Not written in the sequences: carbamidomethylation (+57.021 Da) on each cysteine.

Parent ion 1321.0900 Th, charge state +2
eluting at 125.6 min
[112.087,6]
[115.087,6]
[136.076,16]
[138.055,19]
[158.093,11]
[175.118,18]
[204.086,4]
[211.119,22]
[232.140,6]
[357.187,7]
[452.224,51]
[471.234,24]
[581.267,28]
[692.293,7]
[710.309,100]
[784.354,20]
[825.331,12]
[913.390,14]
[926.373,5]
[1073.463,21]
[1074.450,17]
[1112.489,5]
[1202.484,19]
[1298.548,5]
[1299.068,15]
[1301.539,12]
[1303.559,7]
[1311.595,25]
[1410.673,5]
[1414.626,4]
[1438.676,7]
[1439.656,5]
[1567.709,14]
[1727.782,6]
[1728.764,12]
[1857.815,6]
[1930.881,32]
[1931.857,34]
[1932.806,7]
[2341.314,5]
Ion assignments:
112.087: immonium R-NH3
136.076: immonium Y
158.093: y1-NH3
175.118: y1
211.119: b2-NH3
232.140: y2
357.187: b3
452.224: y4
471.234: b4
581.267: y5
692.293: y6-H2O
710.309: y6
784.354: b7
825.331: y7
913.390: b8
926.373: y8
1073.463: y9
1112.489: b10
1202.484: y10
1301.539: y11
1414.626: y12
1439.656: b13
1728.764: y15
1857.815: y16
1931.857: b17
Candidate sequences:
  ARENPSEEAQN(+0.98)LVEFTDEEGYGR, probability 55%
  ARENPSEEAQNLVEFTDEEGYGR via the M+1 peak, probability 40%
A deamidated peptide is hard to tell from a heavier isotope of the unmodified one.
From protein: Splicing factor 3A subunit 3 (SF3A3, Q12874); Protein positions: 116-138; Taxon: Homo sapiens; Precursor neutral mass: 2640.165 Da

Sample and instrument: Taxon: Homo sapiens. Recorded for this sample: material: peripheral blood mononuclear cells; treatment: inflammatory stimulation plus dexamethasone; extract: nuclear proteins; method: Q Exactive LC-MS/MS. Protein digestion was performed with trypsin. The data were collected using HCD fragmentation.